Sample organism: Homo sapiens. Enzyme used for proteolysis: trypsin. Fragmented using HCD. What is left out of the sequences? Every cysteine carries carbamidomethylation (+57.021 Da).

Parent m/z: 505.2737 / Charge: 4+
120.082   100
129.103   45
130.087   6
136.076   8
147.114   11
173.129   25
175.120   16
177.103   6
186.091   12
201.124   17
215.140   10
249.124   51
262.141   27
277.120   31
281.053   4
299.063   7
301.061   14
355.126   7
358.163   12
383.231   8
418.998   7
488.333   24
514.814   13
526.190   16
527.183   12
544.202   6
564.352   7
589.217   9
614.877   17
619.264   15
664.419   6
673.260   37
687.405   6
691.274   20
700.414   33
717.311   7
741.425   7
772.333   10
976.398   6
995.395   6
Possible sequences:
1. QGADDGFVTVSLKPDKGKR (99%)
Formula: C87H144N26O29 | Calculated mass: 2017.0593 Da | Intensity explained: 55% | Backbone bonds with an ion: 9 of 18 | From protein: TBC1 domain family member 9 (TBC1D9, Q6ZT07) | Residues: 976-994 | Taxon: Homo sapiens | Observed mass: 2017.066 Da | Residues whose order the peaks leave open: Q1-G2, A3-G6, S11-K13, P14-D15, K16-K18
Assignments: 175.12 y1 +R | 488.33 y4 +KGK | 700.41 y6 +PD | 514.81 y9^2 +SLK | 564.35 y10^2 +V | 614.88 y11^2 +T | 664.42 y12^2 +V | 186.09 b2 +QG | 544.20 b6 | 691.27 b7 +F | 355.13 b4-NH3 | 526.19 b6-H2O | 527.18 b6-NH3 | 673.26 b7-H2O | 772.33 b8-H2O | 173.13 int VT-CO | 201.12 int VT | 120.08 F immonium